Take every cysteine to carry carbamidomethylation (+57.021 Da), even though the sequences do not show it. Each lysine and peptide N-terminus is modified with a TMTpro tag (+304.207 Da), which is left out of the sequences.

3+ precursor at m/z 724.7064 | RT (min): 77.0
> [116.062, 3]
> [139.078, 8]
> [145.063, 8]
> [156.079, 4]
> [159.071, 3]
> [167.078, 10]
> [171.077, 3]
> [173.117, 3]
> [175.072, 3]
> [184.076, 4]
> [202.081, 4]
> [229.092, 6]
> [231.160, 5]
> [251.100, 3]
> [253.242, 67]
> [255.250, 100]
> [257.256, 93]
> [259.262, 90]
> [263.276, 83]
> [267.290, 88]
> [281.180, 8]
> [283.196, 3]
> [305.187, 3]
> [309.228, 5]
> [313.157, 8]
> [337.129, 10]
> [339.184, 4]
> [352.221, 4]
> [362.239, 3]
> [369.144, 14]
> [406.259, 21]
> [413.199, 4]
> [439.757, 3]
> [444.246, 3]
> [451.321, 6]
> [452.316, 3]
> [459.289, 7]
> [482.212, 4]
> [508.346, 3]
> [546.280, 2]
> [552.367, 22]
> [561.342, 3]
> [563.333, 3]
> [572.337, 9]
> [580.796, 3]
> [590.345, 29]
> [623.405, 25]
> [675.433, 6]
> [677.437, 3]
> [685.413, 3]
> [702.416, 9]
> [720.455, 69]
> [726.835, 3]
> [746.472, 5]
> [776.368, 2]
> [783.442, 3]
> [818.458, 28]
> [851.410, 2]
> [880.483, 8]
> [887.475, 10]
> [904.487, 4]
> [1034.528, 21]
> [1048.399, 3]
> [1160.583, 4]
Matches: {"TPSLDSEGSNCPATK": "firm, 99%"}
Formula: C78[13C]14H152N20[15N]4O33S
Monoisotopic mass: 2171.1025 Da
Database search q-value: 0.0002
Residues whose order the peaks leave open: P2-S3, L4-D5, S6-E7, G8-N10
Peak labels: 352.221 y4-NH3^2+ | 406.259 b1 | 413.199 internal PSLD | 451.321 y1 | 552.367 y2 | 572.337 b3-H2O | 590.345 b3 | 623.405 y3 | 685.413 b4-H2O | 720.455 y4 | 726.835 y11-NH3^2+ | 818.458 b5 | 880.483 y5 | 887.475 b6-H2O | 1034.528 b7 | 1160.583 b9-H2O

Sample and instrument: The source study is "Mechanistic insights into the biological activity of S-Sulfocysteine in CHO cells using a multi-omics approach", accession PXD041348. The sample originates from Cricetulus griseus. Sample conditions: run type: fraction series; strain: CHO-K1 GS; material: cells; extract: tryptic peptides, high pH reversed-phase fraction; fraction: fraction 2. The protease here was trypsin. Instrument: timsTOF Pro.